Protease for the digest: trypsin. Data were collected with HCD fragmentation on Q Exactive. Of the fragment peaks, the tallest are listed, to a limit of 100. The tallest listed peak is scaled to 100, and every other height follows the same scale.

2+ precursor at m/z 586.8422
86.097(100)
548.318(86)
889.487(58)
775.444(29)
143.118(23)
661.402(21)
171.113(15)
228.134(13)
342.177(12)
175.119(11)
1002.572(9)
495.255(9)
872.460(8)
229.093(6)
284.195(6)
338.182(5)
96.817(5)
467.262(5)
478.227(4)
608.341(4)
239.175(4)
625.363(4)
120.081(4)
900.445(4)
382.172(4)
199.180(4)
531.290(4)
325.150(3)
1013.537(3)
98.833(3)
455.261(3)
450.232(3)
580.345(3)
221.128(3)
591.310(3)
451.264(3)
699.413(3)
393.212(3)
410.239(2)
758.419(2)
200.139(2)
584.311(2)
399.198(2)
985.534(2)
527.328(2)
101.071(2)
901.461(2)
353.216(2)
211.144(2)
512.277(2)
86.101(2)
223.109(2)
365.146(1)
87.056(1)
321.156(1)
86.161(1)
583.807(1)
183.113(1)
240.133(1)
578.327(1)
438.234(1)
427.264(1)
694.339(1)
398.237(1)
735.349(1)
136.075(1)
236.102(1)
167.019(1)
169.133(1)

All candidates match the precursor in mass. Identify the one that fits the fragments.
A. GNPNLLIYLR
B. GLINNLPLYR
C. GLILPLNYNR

Best fit: B

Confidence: 99%
Interpreted peaks: L/I immonium (86.097), N immonium (87.056), Y immonium (136.075), a2 (143.118), b2 (171.113), y1 (175.119), internal-IN-28 (200.139), internal-LP (211.144), internal-IN (228.134), internal-NN (229.093), b3 (284.195), y2-17 (321.156), y2 (338.182), internal-INN (342.177), b4 (398.237), y3 (451.264), internal-LINN (455.261), b5-17 (495.255), b5 (512.277), y4-17 (531.290), y4 (548.318), precursor-17^2 (578.327), b6-17 (608.341), b6 (625.363), y5 (661.402), y6-17 (758.419), y6 (775.444), y7-17 (872.460), y7 (889.487), y8 (1002.572)